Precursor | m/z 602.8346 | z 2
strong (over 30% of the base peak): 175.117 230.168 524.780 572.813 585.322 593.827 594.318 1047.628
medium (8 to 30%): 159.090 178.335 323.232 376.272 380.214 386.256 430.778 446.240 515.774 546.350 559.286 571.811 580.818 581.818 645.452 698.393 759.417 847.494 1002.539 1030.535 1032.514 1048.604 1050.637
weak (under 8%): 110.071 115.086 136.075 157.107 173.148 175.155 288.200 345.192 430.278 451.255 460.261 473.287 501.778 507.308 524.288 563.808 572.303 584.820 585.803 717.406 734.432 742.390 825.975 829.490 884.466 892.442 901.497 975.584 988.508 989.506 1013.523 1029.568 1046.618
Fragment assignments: y1-18 = 157.107; imm(W) = 159.090; y1 = 175.117; intact tag = 230.168; y5^2 = 380.214; b2 = 446.240; b5^2 = 451.255; b6^2 = 515.774; precursor-18^2 = 593.827; precursor-17^2 = 594.318; b4-17 = 698.393; y5-17 = 742.390; y5 = 759.417; b5-17 = 884.466; b5 = 901.497; b6-17 = 1013.523; b6 = 1030.535
Proposed sequence: [TMT6plex]-TDRLWER
Reliability: 45%
Observed mass: 1203.655 Da

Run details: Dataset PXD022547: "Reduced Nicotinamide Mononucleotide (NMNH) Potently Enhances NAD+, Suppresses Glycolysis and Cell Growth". This sample is of Homo sapiens origin. Digestion of the proteins employed trypsin. The spectra come from Orbitrap Fusion Lumos, and fragmentation was by HCD.